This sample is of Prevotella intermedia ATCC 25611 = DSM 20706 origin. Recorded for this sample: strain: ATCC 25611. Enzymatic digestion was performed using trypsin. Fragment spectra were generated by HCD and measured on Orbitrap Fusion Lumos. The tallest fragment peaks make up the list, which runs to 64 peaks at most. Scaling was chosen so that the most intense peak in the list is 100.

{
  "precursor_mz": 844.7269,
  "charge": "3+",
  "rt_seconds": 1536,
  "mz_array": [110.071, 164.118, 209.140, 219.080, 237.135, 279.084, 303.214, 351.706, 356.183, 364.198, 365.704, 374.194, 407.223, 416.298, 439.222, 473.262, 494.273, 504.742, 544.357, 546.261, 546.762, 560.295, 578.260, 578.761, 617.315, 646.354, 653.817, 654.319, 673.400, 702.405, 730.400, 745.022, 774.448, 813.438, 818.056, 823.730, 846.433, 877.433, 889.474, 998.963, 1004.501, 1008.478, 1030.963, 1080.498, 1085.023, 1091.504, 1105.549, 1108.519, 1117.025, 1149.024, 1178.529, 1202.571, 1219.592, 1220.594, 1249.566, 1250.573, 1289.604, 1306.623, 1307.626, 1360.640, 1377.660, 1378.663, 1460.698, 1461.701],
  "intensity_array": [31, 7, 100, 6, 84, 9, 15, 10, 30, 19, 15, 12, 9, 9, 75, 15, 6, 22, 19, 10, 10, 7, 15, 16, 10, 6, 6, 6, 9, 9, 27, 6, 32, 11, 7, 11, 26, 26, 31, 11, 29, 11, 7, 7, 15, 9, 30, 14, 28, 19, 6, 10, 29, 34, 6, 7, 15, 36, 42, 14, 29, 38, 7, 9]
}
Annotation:
303.214,y(2) +RK
416.298,y(3) +I
544.357,y(4) +Q
673.400,y(5) +E
774.448,y(6) +T
889.474,y(7) +D
1004.501,y(8) +D
1105.549,y(9) +T
1219.592,y(10) +N
1306.623,y(11) +S
653.817,y(11)^2
1377.660,y(12) +A
237.135,b(2) +HV
374.194,b(3) +H
473.262,b(4) +V
560.295,b(5) +S
617.315,b(6) +G
730.400,b(7) +L
365.704,b(7)^2
877.433,b(8) +M(ox)
439.222,b(8)^2
1008.478,b(9) +M
504.742,b(9)^2
578.260,b(10)^2 +M(ox)
1202.571,y(10)-NH3
1289.604,y(11)-NH3
1360.640,y(12)-NH3
1460.698,y(13)-CH4SO
356.183,b(3)-H2O
813.438,b(8)-CH4SO
209.140,a(2)
702.405,a(7)
219.080,M(ox)A internal
279.084,M(ox)M internal
110.071,Imm-H
578.761,b(10)^2 isotope
654.319,y(11)^2 isotope
1220.594,y(10) isotope
1307.626,y(11) isotope
1378.663,y(12) isotope
1461.701,y(13)-CH4SO isotope
Peptide candidates:
1. HVHVSGLM(ox)MM(ox)ASNTDDTEQIRK, probability 0.98
PTMs: oxidation on M8 and oxidation on M10; Chemical formula: C102H170N32O37S3; Error: +0.9 ppm; Bond coverage: 19 of 21; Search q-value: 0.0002; Precursor neutral mass: 2531.159 Da; Order taken from the database: H1-V2, R21-K22